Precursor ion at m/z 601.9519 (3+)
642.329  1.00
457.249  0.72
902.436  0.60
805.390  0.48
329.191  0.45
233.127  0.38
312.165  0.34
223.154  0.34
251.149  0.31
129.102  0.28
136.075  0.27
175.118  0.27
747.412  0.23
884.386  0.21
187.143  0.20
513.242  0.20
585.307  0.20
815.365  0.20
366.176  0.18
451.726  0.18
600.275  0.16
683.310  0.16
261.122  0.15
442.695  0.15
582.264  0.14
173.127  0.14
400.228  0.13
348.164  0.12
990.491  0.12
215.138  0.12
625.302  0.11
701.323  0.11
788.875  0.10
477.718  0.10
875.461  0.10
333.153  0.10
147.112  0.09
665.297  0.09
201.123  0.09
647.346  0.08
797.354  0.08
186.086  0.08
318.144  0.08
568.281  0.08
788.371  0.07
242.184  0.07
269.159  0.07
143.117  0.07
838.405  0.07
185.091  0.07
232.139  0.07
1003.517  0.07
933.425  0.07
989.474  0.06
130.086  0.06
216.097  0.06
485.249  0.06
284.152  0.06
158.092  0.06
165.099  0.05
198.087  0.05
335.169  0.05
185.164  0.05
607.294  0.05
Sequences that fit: {"HIDFSTNSPYGQGAPGR": "99%"}
Monoisotopic mass: 1802.8336 Da
Mass error: +0.1 ppm
Organism: Phaeodactylum tricornutum
Observed mass: 1802.834 Da
Marked peaks:
642.329  1.00 = y7
457.249  0.72 = y5
902.436  0.60 = y9
805.390  0.48 = y8
329.191  0.45 = y3
233.127  0.38 = int PY-CO
312.165  0.34 = y3-NH3
223.154  0.34 = a2
251.149  0.31 = b2
129.102  0.28 = ?
136.075  0.27 = imm Y
175.118  0.27 = y1
747.412  0.23 = ?
884.386  0.21 = b8-H2O
187.143  0.20 = ?
513.242  0.20 = b4
585.307  0.20 = y6
815.365  0.20 = b7
366.176  0.18 = b3
451.726  0.18 = y9++
600.275  0.16 = b5
683.310  0.16 = b6-H2O
261.122  0.15 = int PY
442.695  0.15 = b8-H2O++
582.264  0.14 = b5-H2O
173.127  0.14 = ?
400.228  0.13 = y4
348.164  0.12 = b3-H2O
990.491  0.12 = ?
215.138  0.12 = ?
625.302  0.11 = y7-NH3
701.323  0.11 = b6
788.875  0.10 = ?
477.718  0.10 = ?
875.461  0.10 = ?
333.153  0.10 = ?
147.112  0.09 = ?
665.297  0.09 = b12-H2O++
201.123  0.09 = ?
647.346  0.08 = ?
797.354  0.08 = b7-H2O
186.086  0.08 = int GQ
318.144  0.08 = int PYG
568.281  0.08 = y6-NH3
788.371  0.07 = y8-NH3
242.184  0.07 = ?
269.159  0.07 = ?
143.117  0.07 = ?
838.405  0.07 = ?
185.091  0.07 = int SP
232.139  0.07 = y2
1003.517  0.07 = ?
933.425  0.07 = ?
989.474  0.06 = y10
130.086  0.06 = ?
216.097  0.06 = int TN
485.249  0.06 = a4
284.152  0.06 = ?
158.092  0.06 = y1-NH3
165.099  0.05 = y3++
198.087  0.05 = int TN-H2O
335.169  0.05 = ?
185.164  0.05 = ?
607.294  0.05 = ?

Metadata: The sample is from Phaeodactylum tricornutum. Sample conditions: material: cells. Protease used: trypsin. Note that the instrument was Q Exactive Plus.